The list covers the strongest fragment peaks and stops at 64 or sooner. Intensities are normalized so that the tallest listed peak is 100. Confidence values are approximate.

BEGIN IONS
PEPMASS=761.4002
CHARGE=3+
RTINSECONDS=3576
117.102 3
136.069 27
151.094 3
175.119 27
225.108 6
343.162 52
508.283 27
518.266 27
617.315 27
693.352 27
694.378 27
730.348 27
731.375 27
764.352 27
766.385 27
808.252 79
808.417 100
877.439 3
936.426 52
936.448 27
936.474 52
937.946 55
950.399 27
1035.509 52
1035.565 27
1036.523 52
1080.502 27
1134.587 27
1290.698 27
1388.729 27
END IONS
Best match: LDYALFTAPGVVVQDGQLGYR
Est. probability: 0.99
Chemical formula: C105H160N26O31
Precursor error: +2.0 ppm
Matched intensity: 50%
Source protein: glucan endo-1,3-beta-D-glucosidase (GNS1_2, A0A438I633)
Location: 221-241
Taxon: Vitis vinifera
Measured neutral mass: 2281.179 Da
Residues the ladder does not order: L1-A8, G16-Q17, L18-Y20
Peak labels: 175.119 [y1]; 508.283 [y4]; 693.352 [y6]; 808.417 [y7]; 936.448 [y8]; 1035.509 [y9]; 518.266 [y9++]; 1134.587 [y10]; 617.315 [y11++]; 1290.698 [y12]; 694.378 [y13++]; 877.439 [b8-H2O]; 343.162 [int. VQD]; 1036.523 [y9 13C]

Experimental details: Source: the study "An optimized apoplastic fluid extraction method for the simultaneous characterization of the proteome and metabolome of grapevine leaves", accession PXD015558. The analysed material came from Vitis vinifera. The study optimises a vacuum-infiltration-centrifugation method to extract apoplastic fluid from grapevine leaves for simultaneous proteome and metabolome profiling. Two cultivars, Trincadeira and Regent, were sampled from clonal plants. Proteins were fractionated by 1D gel and digested in-gel. The peptides result from digestion with trypsin. Which instrument? TripleTOF 6600.